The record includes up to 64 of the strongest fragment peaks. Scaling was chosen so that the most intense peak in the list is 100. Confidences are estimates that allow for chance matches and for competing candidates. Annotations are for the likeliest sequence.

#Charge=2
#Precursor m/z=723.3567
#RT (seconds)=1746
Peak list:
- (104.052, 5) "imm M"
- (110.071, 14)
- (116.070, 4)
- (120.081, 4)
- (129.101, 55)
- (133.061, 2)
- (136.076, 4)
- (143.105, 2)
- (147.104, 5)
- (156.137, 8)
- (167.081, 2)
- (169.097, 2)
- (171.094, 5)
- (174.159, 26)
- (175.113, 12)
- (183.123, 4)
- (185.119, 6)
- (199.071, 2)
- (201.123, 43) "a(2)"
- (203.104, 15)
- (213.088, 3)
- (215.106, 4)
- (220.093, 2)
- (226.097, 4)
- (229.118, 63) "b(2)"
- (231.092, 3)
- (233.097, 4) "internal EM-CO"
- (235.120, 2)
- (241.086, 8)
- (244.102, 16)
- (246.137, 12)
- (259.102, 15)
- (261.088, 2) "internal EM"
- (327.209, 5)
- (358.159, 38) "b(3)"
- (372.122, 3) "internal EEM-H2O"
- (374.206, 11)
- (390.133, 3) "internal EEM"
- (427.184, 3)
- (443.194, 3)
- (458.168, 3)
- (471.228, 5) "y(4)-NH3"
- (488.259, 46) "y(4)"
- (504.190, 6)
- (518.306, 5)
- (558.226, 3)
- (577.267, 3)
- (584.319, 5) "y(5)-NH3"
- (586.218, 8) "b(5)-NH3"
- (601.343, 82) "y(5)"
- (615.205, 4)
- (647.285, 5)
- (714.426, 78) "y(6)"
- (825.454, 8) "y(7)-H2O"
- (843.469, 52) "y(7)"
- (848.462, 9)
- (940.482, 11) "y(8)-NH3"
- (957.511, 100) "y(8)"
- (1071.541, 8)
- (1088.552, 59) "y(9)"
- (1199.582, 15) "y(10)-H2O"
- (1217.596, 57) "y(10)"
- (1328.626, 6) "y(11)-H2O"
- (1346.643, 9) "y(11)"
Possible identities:
  VEEMNEIINQAR: secure, 99%
Mods: none | Elemental formula: C59H100N18O22S | Monoisotopic mass: 1444.6980 Da | Cleavages seen: 8 of 11 | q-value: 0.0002 | Measured neutral mass: 1444.699 Da

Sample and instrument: The enzyme used for digestion was trypsin.